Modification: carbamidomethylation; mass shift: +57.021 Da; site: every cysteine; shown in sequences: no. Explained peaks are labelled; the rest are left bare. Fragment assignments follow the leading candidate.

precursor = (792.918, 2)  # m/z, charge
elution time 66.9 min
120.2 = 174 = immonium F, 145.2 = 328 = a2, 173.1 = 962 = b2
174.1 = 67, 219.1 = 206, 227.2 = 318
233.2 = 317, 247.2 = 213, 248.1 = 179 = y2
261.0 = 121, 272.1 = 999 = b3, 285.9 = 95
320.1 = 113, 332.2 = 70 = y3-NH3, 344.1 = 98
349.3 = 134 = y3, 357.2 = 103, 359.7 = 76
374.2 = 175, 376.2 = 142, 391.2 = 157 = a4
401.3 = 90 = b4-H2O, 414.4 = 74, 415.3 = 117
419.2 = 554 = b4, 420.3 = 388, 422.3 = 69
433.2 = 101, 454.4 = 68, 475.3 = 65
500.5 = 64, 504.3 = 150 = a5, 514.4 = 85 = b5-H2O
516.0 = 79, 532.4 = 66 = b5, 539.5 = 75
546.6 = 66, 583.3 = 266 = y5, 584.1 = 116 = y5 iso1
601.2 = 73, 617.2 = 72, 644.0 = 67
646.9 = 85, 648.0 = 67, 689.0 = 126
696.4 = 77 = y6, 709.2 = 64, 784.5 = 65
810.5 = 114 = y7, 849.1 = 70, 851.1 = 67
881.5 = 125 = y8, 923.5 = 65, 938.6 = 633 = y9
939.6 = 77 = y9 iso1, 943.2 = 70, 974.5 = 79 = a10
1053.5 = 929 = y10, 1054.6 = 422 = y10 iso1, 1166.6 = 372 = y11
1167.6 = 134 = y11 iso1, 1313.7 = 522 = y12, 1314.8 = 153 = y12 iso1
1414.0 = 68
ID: TAVFIDGANLYATTK, probability 99%
Molecular formula: C72H113N17O23
Monoisotopic mass: 1583.8195 Da
Backbone bonds with an ion: 11 of 14
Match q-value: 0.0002

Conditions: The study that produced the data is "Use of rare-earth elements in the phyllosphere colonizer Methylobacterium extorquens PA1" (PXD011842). The specimen is from Methylorubrum extorquens PA1. Sample details: strain: PA1; material: bacterial cells. Peptides were produced with trypsin as the protease. Instrument: Orbitrap Fusion (fragmentation by HCD). Expect fragment mass errors of up to 0.5 m/z.